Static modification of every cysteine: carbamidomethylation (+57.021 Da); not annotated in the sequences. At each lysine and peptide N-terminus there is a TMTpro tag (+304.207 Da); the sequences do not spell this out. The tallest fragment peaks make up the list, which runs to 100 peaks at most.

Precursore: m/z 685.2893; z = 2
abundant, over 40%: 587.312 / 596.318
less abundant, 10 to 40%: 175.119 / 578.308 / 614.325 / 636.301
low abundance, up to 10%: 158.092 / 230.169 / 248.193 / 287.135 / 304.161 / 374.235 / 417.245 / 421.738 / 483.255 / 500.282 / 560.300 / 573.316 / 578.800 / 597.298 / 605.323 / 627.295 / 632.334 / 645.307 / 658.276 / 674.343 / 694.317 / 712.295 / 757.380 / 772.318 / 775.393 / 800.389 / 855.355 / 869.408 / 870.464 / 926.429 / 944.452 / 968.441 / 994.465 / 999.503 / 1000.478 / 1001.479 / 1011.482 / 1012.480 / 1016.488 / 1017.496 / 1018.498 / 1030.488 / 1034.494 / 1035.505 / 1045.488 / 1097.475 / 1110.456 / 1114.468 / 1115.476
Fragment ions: 175.119 [y(1)+ +R], 304.161 [y(2)+ +E], 417.245 [y(3)+ +L], 712.295 [y(5)+ +NT[+79.9663]], 658.276 [b(3)+ +S[+79.9663]AD], 772.318 [b(4)+ +N], 158.092 [y(1)-NH3+], 287.135 [y(2)-NH3+], 500.282 [y(4)-H3PO4+], 614.325 [y(5)-H3PO4+], 800.389 [y(7)-H3PO4+], 560.300 [b(3)-H3PO4+], 674.343 [b(4)-H3PO4+], 855.355 [b(5)-H3PO4+], 968.441 [b(6)-H3PO4+], 1097.475 [b(7)-H3PO4+], 636.301 [parent-H3PO4++]
Top hit: S[+79.9663]ADNT[+79.9663]LER [0.99]
Modified residues: phosphorylation on S1 and phosphorylation on T5; Elemental formula: C43[13C]7H87N13[15N]2O25P2; Calculated monoisotopic mass: 1368.5648 Da; Error: -0.6 ppm; Explained intensity: 29%; Backbone bonds with an ion: 5 of 7; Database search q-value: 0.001; Taxon: Homo sapiens; Observed mass: 1368.564 Da

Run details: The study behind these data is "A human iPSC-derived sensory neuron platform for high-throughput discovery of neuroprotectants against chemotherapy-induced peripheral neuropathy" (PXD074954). The origin of the sample is Homo sapiens. Experimental condition: run type: fraction series; extract: Fe-NTA phosphopeptide enrichment; fraction: 5. Protein cleavage by trypsin. How were the spectra acquired? On Orbitrap Ascend, using HCD.